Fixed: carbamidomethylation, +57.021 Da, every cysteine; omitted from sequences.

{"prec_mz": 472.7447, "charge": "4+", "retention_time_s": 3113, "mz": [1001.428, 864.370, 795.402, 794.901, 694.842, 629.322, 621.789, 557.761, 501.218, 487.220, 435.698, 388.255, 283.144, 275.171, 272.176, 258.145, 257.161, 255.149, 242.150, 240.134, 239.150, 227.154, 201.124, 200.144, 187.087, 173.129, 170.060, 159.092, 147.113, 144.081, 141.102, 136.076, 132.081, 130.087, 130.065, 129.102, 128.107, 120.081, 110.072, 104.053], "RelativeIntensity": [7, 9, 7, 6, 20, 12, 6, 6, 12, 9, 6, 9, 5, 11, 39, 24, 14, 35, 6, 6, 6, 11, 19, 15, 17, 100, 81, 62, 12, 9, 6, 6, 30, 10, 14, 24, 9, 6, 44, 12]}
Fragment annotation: 147.113 y1, 275.171 y2, 388.255 y3, 629.322 y10^2+, 694.842 y11^2+, 794.901 y13^2+, 129.102 y1-H2O, 130.087 y1-NH3, 257.161 y2-H2O, 258.145 y2-NH3, 272.176 a2, 104.053 immonium M, 110.072 immonium H, 159.092 immonium W, 795.402 y13^2+ isotope
Peptide call: WISIMTERSVCHLQK, 0.90
Modified residues: only the fixed ones
Formula: C82H134N24O23S2
Monoisotopic mass: 1886.9495 Da
Intensity explained: 41%
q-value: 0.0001
Protein's organism: Mus musculus
Measured neutral mass: 1886.950 Da

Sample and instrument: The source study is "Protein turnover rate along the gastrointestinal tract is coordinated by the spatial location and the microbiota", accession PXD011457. The sample under study is from Mus musculus. Conditions of this sample: fraction: SAX fraction pH 3. The proteins underwent trypsin digestion. Fragmentation was carried out by HCD.